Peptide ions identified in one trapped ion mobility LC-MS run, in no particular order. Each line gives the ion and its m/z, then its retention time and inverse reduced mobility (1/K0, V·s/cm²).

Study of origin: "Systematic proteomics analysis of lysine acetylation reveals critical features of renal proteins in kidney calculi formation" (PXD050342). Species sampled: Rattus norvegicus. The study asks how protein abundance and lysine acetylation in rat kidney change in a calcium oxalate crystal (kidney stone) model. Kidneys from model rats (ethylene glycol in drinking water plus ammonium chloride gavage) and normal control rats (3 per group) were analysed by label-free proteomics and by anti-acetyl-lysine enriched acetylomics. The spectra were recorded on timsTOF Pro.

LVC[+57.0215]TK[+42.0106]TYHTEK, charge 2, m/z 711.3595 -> 1/K0 1.056, RT 10.0 min
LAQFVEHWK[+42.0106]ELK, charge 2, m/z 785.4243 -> 1/K0 1.118, RT 38.9 min
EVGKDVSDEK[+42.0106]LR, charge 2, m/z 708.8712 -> 1/K0 1.023, RT 13.5 min
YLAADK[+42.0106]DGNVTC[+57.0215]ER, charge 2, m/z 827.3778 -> 1/K0 1.076, RT 18.5 min
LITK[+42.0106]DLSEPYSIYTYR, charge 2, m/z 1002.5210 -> 1/K0 1.191, RT 46.6 min
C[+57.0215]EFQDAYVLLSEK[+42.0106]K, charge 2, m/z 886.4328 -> 1/K0 1.128, RT 47.3 min
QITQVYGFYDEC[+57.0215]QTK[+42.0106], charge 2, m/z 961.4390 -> 1/K0 1.140, RT 42.3 min
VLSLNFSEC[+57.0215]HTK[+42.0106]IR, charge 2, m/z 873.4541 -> 1/K0 1.172, RT 34.2 min
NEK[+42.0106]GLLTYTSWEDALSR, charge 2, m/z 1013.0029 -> 1/K0 1.207, RT 51.7 min
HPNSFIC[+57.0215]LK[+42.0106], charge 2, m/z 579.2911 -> 1/K0 0.905, RT 36.1 min
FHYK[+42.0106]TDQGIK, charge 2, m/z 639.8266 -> 1/K0 0.970, RT 14.3 min
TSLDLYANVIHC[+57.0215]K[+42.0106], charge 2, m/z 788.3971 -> 1/K0 1.080, RT 43.5 min
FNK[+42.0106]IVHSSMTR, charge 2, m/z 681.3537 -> 1/K0 1.010, RT 17.9 min
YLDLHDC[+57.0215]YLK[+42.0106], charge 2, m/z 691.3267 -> 1/K0 0.992, RT 39.2 min
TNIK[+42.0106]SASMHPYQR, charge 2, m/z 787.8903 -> 1/K0 1.099, RT 16.1 min
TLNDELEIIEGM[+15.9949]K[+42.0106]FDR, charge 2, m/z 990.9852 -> 1/K0 1.197, RT 50.9 min
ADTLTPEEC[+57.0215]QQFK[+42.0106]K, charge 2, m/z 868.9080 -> 1/K0 1.099, RT 23.6 min
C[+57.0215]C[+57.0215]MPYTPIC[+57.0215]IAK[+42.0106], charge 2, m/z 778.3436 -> 1/K0 1.021, RT 49.6 min
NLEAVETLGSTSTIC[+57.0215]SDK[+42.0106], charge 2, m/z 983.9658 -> 1/K0 1.171, RT 42.1 min
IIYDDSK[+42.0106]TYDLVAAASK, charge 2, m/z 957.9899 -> 1/K0 1.183, RT 44.5 min
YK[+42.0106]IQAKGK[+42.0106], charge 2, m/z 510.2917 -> 1/K0 0.868, RT 26.3 min
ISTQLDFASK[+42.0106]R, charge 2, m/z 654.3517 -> 1/K0 0.965, RT 30.9 min
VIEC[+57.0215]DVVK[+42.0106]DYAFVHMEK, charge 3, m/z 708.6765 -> 1/K0 0.981, RT 43.3 min
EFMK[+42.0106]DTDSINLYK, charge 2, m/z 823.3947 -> 1/K0 1.085, RT 38.8 min
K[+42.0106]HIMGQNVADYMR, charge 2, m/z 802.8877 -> 1/K0 1.102, RT 28.0 min
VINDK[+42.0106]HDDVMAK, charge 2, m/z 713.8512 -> 1/K0 1.045, RT 12.4 min
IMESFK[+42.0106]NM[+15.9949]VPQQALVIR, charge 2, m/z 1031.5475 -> 1/K0 1.214, RT 46.1 min
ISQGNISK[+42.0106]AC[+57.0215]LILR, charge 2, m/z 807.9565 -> 1/K0 1.086, RT 41.1 min
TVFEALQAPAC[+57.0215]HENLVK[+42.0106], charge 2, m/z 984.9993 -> 1/K0 1.177, RT 43.4 min
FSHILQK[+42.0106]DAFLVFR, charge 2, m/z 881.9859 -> 1/K0 1.156, RT 50.7 min
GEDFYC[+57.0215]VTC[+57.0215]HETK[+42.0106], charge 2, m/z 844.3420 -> 1/K0 1.069, RT 26.8 min
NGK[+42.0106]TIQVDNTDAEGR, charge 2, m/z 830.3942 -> 1/K0 1.066, RT 20.1 min